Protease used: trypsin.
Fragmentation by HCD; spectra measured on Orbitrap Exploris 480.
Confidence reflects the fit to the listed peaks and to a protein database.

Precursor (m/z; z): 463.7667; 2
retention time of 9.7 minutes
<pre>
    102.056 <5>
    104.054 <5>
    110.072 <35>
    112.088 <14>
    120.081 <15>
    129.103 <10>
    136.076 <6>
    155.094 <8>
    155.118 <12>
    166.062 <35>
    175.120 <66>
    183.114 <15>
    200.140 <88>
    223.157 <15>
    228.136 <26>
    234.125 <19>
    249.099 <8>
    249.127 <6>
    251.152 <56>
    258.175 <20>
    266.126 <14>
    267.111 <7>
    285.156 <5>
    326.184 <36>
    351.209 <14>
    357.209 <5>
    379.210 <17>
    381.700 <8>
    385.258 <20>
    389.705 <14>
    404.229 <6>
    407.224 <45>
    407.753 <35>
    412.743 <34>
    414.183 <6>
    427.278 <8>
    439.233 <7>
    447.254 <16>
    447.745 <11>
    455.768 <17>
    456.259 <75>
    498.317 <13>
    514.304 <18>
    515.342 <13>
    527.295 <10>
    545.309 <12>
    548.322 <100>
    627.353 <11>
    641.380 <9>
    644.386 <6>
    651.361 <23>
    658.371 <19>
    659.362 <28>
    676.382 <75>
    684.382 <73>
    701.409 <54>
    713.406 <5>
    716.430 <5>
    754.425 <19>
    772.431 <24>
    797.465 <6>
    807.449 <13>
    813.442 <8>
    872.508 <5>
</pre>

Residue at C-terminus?
R, arginine.

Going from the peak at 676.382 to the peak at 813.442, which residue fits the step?
The gap comes to 137.060. The residue that fits is histidine (H), residue mass 137.059.

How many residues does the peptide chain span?
Its length is 7 residues.

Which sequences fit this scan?
IHQPYLR (95%)

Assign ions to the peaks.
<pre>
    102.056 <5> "?"
    104.054 <5> "?"
    110.072 <35> "imm. H"
    112.088 <14> "imm. R-NH3"
    120.081 <15> "?"
    129.103 <10> "?"
    136.076 <6> "imm. Y"
    155.094 <8> "?"
    155.118 <12> "?"
    166.062 <35> "?"
    175.120 <66> "y1"
    183.114 <15> "?"
    200.140 <88> "?"
    223.157 <15> "a2"
    228.136 <26> "?"
    234.125 <19> "?"
    249.099 <8> "?"
    249.127 <6> "?"
    251.152 <56> "b2"
    258.175 <20> "?"
    266.126 <14> "?"
    267.111 <7> "?"
    285.156 <5> "?"
    326.184 <36> "?"
    351.209 <14> "?"
    357.209 <5> "?"
    379.210 <17> "b3"
    381.700 <8> "?"
    385.258 <20> "?"
    389.705 <14> "?"
    404.229 <6> "?"
    407.224 <45> "y6²⁺"
    407.753 <35> "?"
    412.743 <34> "?"
    414.183 <6> "?"
    427.278 <8> "?"
    439.233 <7> "?"
    447.254 <16> "?"
    447.745 <11> "?"
    455.768 <17> "?"
    456.259 <75> "?"
    498.317 <13> "?"
    514.304 <18> "?"
    515.342 <13> "?"
    527.295 <10> "?"
    545.309 <12> "?"
    548.322 <100> "y4"
    627.353 <11> "?"
    641.380 <9> "?"
    644.386 <6> "?"
    651.361 <23> "?"
    658.371 <19> "?"
    659.362 <28> "?"
    676.382 <75> "y5"
    684.382 <73> "?"
    701.409 <54> "?"
    713.406 <5> "?"
    716.430 <5> "?"
    754.425 <19> "?"
    772.431 <24> "?"
    797.465 <6> "?"
    807.449 <13> "?"
    813.442 <8> "y6"
    872.508 <5> "?"
</pre>

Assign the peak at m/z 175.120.
The peak at m/z 175.120 comes from y1, that is, the last residue (R), charge 1+.